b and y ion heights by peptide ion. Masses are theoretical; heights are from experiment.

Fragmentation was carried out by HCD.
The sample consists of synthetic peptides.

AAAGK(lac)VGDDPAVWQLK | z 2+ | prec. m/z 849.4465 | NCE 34
143.081	27	b(2)
147.113	18	y(1)
214.119	19	b(3)
260.197	23	y(2)
271.140	13	b(4)
388.255	23	y(3)
471.256	45	b(5)
570.325	13	b(6)
574.335	95	y(4)
673.403	17	y(5)
744.440	2	y(6)
841.493	100	y(7)
857.400	3	b(9)
956.520	16	y(8)
1071.547	11	y(9)
1128.568	94	y(10)
1227.637	54	y(11)
1427.753	3	y(12)
1484.774	3	y(13)

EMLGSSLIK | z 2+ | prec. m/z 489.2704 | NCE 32
147.113	100	y(1)
260.197	18	y(2)
261.090	16	b(2)
359.229	12	y(7)++
373.281	5	y(3)
374.174	3	b(3)
431.196	3	b(4)
460.313	16	y(4)
518.228	7	b(5)
547.345	4	y(5)
604.366	94	y(6)
605.260	1	b(6)
717.451	42	y(7)
718.344	1	b(7)
848.491	9	y(8)

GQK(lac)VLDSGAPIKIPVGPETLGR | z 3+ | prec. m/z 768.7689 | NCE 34
175.119	8	y(1)
186.087	10	b(2)
232.140	1	y(2)
243.140	1	b(4)++
288.161	2	y(5)++
336.687	1	y(6)++
345.224	1	y(3)
386.203	37	b(3)
446.272	3	y(4)
463.259	6	y(9)++
485.272	5	b(4)
513.267	1	b(10)++
519.801	1	y(10)++
575.315	1	y(5)
583.848	2	y(11)++
672.367	5	y(6)
688.917	5	y(13)++
713.383	1	b(6)
729.389	14	y(7)
752.946	2	y(15)++
796.462	9	y(16)++
828.457	5	y(8)
853.975	9	y(17)++
910.517	15	y(18)++
925.510	100	y(9)
960.052	12	y(19)++
1038.594	16	y(10)
1060.110	7	y(20)++
1138.610	1	b(11)
1166.689	9	y(11)
1266.705	5	b(12)
1279.773	2	y(12)
1376.826	16	y(13)
1379.789	2	b(13)
1504.885	1	y(15)
1591.917	1	y(16)
1706.944	1	y(17)

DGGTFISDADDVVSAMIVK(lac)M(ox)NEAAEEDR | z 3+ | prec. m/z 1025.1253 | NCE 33
175.119	100	y(1)
230.077	25	b(3)
290.146	20	y(2)
331.125	15	b(4)
419.188	23	y(3)
591.277	25	b(6)
619.268	25	y(5)
690.305	45	y(6)
690.309	45	y(11)++
819.348	29	y(7)
933.391	40	y(8)
1080.426	43	y(9)
1280.542	36	y(10)
1379.596	42	b(14)
1379.611	42	y(11)

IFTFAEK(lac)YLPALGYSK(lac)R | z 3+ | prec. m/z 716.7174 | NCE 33
175.119	7	y(1)
261.160	7	b(2)
313.169	1	y(4)++
341.680	1	y(5)++
362.207	3	b(3)
375.235	2	y(2)
398.222	1	y(6)++
455.239	2	b(7)++
462.267	9	y(3)
482.267	16	y(8)++
509.276	1	b(4)
536.771	1	b(8)++
538.809	1	y(9)++
580.313	2	b(5)
625.330	13	y(4)
677.358	2	b(11)++
682.352	60	y(5)
709.356	5	b(6)
762.411	2	b(13)++
795.436	30	y(6)
866.473	17	y(7)
909.472	9	b(7)
944.496	1	y(15)++
963.526	100	y(8)
1072.535	8	b(8)
1076.610	5	y(9)
1185.619	2	b(9)
1239.673	4	y(10)

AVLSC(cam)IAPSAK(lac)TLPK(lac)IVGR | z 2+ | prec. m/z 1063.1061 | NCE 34
171.113	8	b(2)
175.119	6	y(1)
232.140	8	y(2)
284.197	7	b(3)
331.209	7	y(3)
371.229	4	b(4)
444.293	3	y(4)
531.260	1	b(5)
644.409	1	y(5)
705.919	4	y(12)++
741.462	27	y(6)
854.546	6	y(7)
955.594	11	y(8)
978.053	2	y(17)++
1155.710	9	y(9)
1226.747	4	y(10)
1313.779	5	y(11)
1410.832	100	y(12)
1481.869	38	y(13)
1594.953	9	y(14)

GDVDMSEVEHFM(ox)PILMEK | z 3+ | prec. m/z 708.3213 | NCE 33
147.113	84	y(1)
173.056	45	b(2)
272.124	30	b(3)
276.155	59	y(2)
387.151	50	b(4)
407.196	100	y(3)
518.192	11	b(5)
520.280	59	y(4)
581.293	40	y(9)++
645.815	8	y(10)++
695.349	29	y(11)++
730.417	63	y(6)
759.870	17	y(12)++
803.386	92	y(13)++
868.906	57	y(14)++
877.452	25	y(7)
926.420	80	y(15)++
1024.521	43	y(8)
1161.579	34	y(9)
1290.622	20	y(10)

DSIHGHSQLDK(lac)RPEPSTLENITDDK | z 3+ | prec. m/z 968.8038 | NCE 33
147.113	60	y(1)
262.140	73	y(2)
377.167	34	y(3)
453.209	20	b(4)
478.214	35	y(4)
510.231	28	b(5)
568.278	14	y(10)++
647.290	15	b(6)
705.341	18	y(6)
807.902	15	y(14)++
836.906	17	b(14)++
907.960	100	y(15)++
1090.491	52	b(10)
1100.535	87	b(19)++
1129.561	18	y(19)++
1157.557	37	b(20)++
1198.090	24	y(20)++
1226.601	40	y(21)++
1232.600	24	y(11)
1322.136	20	b(23)++
1379.649	52	b(24)++